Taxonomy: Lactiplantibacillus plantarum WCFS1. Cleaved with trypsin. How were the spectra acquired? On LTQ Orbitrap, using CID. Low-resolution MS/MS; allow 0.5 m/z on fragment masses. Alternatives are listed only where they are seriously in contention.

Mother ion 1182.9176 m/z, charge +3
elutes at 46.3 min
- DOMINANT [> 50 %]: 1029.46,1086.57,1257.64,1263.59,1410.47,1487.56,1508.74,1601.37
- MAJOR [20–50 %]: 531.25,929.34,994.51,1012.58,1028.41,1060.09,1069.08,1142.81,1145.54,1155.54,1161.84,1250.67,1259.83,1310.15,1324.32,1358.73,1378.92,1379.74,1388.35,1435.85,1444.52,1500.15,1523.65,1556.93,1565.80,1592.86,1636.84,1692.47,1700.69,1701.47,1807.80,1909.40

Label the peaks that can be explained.
531.25 → y5
1029.46 → y9
1263.59 → y11
1410.47 → y12
1523.65 → y13
1145.54 → y20²⁺
929.34 → b9
1028.41 → b10
1257.64 → b13
1358.73 → b14
1487.56 → b15
1012.58 → b20²⁺
1069.08 → b21²⁺
1142.81 → b22²⁺
1324.32 → b25²⁺
1388.35 → b26²⁺
1444.52 → b27²⁺
1508.74 → b28²⁺
1565.80 → b29²⁺
1601.37 → b30²⁺
1636.84 → b31²⁺
1700.69 → b32²⁺
1060.09 → b21-H2O²⁺
1250.67 → b24-H2O²⁺
1378.92 → b26-H2O²⁺
1435.85 → b27-H2O²⁺
1556.93 → b29-H2O²⁺
1259.83 → b24²⁺ or y23²⁺

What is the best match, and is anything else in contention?
SSDPTKVDVVTGATESSNTFIM(ox)YAEQLQNAAQK
Confidence: good

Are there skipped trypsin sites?
Missed sites: 1, after K6.